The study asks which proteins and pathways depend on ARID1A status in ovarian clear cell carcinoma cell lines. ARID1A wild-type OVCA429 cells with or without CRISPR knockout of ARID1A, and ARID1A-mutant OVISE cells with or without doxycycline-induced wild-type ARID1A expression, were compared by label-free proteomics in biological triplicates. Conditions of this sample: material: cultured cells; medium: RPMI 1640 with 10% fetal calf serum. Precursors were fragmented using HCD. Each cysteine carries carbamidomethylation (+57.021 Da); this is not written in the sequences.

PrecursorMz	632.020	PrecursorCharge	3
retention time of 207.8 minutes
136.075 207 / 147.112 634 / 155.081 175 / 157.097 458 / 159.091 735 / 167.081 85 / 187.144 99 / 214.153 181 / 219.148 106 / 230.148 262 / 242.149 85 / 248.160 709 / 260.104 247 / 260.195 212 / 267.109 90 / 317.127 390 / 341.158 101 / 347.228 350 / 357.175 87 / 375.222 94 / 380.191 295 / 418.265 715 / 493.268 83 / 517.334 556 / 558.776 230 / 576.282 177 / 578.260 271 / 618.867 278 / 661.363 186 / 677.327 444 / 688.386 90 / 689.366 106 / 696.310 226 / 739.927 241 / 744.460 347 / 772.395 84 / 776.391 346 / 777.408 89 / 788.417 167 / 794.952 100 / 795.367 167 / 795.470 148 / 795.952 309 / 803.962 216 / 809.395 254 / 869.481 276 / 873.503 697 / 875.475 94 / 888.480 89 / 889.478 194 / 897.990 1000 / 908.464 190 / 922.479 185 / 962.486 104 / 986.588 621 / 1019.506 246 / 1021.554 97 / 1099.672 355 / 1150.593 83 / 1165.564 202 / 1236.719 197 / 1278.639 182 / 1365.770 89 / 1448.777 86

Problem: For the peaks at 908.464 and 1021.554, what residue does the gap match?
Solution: A difference of 113.090 is observed; it matches leucine or isoleucine (L/I), residue mass 113.084.

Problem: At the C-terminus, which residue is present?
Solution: Lysine, i.e. K.

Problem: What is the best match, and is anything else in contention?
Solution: VGMQIEHIIENIVAVTK (confidence 99%)

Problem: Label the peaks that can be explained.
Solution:
ion	m/z
y1	147.11
y2	248.16
y3	347.23
y4	418.27
y5	517.33
y7	744.46
y8	873.50
y9	986.59
y10	1099.67
y11	1236.72
y11 2+	618.87
y12	1365.77
y13 2+	739.93
y14 2+	803.96
y15 2+	869.48
y16 2+	897.99
b2	157.10
b8	908.46
b9	1021.55
b10	1150.59
b12 2+	689.37
y2-H2O	230.15
y14-H2O 2+	794.95
y16-NH3 2+	889.48
QI-CO internal	214.15
QI internal	242.15
MQ internal	260.10
EH internal	267.11
GMQ internal	317.13
IEN internal	357.18
IEH internal	380.19

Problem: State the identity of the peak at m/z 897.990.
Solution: Identity of m/z 897.990: y16 2+ - the last 16 residues (GMQIEHIIENIVAVTK), charge 2+.

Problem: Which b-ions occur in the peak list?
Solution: b2, b8, b9, b10 and b12.